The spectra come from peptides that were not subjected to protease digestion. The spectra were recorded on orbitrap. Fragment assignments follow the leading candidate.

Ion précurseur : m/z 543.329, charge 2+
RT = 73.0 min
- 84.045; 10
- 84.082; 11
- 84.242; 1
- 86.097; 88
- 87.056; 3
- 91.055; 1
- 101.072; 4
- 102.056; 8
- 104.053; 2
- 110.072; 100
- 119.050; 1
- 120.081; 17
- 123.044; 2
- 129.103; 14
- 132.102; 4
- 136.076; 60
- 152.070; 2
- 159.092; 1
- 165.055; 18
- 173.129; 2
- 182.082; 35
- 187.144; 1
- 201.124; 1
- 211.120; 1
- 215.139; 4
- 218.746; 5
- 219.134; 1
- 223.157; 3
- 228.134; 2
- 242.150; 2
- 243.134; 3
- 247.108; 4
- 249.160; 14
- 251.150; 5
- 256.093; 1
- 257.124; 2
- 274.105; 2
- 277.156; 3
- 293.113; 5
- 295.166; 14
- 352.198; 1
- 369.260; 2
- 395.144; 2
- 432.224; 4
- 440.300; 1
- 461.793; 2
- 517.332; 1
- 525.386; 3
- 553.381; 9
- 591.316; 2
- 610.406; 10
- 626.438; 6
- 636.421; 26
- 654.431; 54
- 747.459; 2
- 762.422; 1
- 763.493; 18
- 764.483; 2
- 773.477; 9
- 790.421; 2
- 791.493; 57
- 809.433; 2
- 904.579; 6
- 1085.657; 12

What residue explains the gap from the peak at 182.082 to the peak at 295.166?
The residue matching the gap of 113.084 is leucine or isoleucine (L/I), residue mass 113.084.

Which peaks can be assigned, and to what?
182.082 is y1, 295.166 is y2, 432.224 is y3, 440.300 is b4, 553.381 is b5, 654.431 is b6, 791.493 is b7, 904.579 is b8, 277.156 is y2-H2O, 636.421 is b6-H2O, 773.477 is b7-H2O, 525.386 is a5, 626.438 is a6, 763.493 is a7, 1085.657 is p, 187.144 is internal LT-CO, 215.139 is internal LT, 223.157 is internal HL-CO, 251.150 is internal HL, 352.198 is internal LTH, 86.097 is immonium L/I, 110.072 is immonium H, 136.076 is immonium Y

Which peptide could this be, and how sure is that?
RLGILTHLY
Probability correct: 99%

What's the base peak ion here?
m/z 110.072 corresponds to immonium H, i.e. the immonium ion of histidine.

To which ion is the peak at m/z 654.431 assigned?
The identity of the m/z 654.431 peak is b6: the first 6 residues (RLGILT), charge 1+.